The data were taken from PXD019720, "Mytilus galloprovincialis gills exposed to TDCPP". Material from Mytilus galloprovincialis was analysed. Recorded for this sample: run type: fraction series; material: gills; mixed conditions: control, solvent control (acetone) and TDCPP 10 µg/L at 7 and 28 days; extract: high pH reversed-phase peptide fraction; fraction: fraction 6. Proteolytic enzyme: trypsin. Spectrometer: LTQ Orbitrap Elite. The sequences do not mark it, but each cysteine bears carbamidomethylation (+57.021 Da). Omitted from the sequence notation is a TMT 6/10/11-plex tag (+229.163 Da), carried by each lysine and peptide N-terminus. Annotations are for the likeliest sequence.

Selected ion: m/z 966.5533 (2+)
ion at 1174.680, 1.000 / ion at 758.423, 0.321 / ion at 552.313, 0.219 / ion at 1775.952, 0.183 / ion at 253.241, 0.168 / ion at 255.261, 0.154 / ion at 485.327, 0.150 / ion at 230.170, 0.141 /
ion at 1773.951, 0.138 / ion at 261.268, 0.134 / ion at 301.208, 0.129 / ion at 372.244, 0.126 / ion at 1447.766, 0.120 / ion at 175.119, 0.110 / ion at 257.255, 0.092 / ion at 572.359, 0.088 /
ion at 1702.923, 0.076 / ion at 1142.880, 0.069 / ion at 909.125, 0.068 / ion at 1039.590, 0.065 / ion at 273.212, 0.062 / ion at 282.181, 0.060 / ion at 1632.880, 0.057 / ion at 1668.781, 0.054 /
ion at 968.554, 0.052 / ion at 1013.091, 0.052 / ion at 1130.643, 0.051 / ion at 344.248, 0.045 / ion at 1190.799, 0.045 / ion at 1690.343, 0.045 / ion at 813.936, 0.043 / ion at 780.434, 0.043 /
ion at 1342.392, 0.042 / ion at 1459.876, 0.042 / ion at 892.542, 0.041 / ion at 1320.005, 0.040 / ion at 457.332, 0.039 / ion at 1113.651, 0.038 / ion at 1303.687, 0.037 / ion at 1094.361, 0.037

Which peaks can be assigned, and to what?
175.119: y1 +R; 552.313: y4 +YTL; 1174.680: y10; 1447.766: y13 +SAD; 301.208: b1 +A; 372.244: b2 +A; 485.327: b3 +L; 572.359: b4 +S; 758.423: b6 +AD; 968.554: b8 +PL; 1039.590: b9 +A; 273.212: a1; 344.248: a2; 457.332: a3; 282.181: internal PLA; 230.170: whole tag

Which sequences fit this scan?
- AALSADPLALLDYTLR (confident, 99%)

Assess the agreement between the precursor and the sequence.
The error is -0.5 ppm relative to the theoretical m/z of 966.5538.

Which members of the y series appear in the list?
y1, y4, y10 and y13.

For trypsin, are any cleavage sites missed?
No missed sites.

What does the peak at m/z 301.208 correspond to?
m/z 301.208 represents b1, namely the first residue (A), charge 1+.